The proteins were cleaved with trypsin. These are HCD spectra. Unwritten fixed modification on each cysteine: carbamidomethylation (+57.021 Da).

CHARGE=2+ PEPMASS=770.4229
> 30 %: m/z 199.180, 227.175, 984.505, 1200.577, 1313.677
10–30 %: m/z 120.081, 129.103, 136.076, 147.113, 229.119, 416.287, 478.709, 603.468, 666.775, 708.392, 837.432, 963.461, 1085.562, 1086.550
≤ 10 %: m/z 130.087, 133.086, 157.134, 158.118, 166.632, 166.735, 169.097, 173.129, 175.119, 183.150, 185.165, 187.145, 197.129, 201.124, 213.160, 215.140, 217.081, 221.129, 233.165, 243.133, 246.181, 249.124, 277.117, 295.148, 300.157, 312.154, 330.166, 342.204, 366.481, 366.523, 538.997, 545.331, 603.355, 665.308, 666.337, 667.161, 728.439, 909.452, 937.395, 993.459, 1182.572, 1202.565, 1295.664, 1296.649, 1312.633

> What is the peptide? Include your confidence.
  LLLDTFEYQ[Deamidated]GLVK, very high

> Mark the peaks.
imm. F 120.08
y(1)-H2O 129.10
y(1)-NH3 130.09
imm. Y 136.08
y(1) 147.11
internal LV-CO 185.17
a(2) 199.18
internal LD-CO 201.12
internal LV 213.16
internal DT 217.08
internal TF-CO 221.13
b(2) 227.18
internal LD 229.12
y(2) 246.18
internal TF 249.12
internal FE 277.12
internal Q[Deamidated]GL 300.16
internal LDT-H2O 312.15
internal LDT 330.17
internal LLD 342.20
y(4) 416.29
y(5) 545.33
y(6) 708.39
y(7) 837.43
y(8) 984.51
y(10)-H2O 1182.57
y(10) 1200.58

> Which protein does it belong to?
Centromere protein V (CENPV, Q7Z7K6), residues 135 to 147.